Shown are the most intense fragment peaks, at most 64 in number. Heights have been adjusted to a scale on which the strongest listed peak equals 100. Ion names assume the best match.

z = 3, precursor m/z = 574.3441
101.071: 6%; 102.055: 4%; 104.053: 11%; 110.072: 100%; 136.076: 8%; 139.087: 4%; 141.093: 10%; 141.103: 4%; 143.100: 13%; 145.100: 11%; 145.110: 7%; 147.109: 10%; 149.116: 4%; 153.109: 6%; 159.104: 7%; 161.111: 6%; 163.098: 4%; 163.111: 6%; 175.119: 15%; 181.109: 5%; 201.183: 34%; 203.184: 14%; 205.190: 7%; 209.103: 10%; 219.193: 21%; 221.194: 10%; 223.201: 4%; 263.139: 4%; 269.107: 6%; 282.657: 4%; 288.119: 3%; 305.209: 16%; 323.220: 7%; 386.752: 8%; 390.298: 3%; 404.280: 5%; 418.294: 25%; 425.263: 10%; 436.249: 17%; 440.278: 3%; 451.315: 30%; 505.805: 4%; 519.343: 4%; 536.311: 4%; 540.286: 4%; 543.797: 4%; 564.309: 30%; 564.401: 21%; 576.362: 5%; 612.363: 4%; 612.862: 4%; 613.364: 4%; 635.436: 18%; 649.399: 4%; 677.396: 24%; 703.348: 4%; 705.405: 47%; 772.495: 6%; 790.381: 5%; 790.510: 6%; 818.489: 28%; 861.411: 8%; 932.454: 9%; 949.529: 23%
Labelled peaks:
451.315,y1
564.401,y2
635.436,y3
772.495,y4
386.752,y4++
418.294,b1
519.343,b2
576.362,b3
705.405,b4
818.489,b5
949.529,b6
543.797,b7++
390.298,a1
181.109,HA-CO internal
209.103,HA internal
269.107,MH internal
288.119,TGE internal
102.055,immonium E
104.053,immonium M
110.072,immonium H
305.209,intact tag
Matches: {"[+304.2054]-ITGEIMHALK[+304.2054]": 0.99}
PTMs: an iTRAQ 8-plex tag on the N-terminus and an iTRAQ 8-plex tag on K10
Molecular formula: C63[13C]14H133N19[15N]2O20S
Mass error: -3.6 ppm
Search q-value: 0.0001
Protein match: PDZ and LIM domain protein 7 (PDLIM7, Q9NR12)
Location: 348-357
Organism: Homo sapiens
Residues whose order the peaks leave open: none
Another precursor seems to contribute: [+304.2054]-MQLLAASYDLHR/3 at m/z 574.65, with y1 175.119, y3 425.263, y4 540.286, b2 564.309, b3 677.396, y5 703.348, y6 790.381, y8 932.454

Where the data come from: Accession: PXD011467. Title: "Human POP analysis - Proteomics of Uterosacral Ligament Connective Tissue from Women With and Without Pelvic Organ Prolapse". Sample organism: Homo sapiens. The sample: material: uterosacral ligament connective tissue. Digestion protease: trypsin. Acquisition instrument: Q Exactive.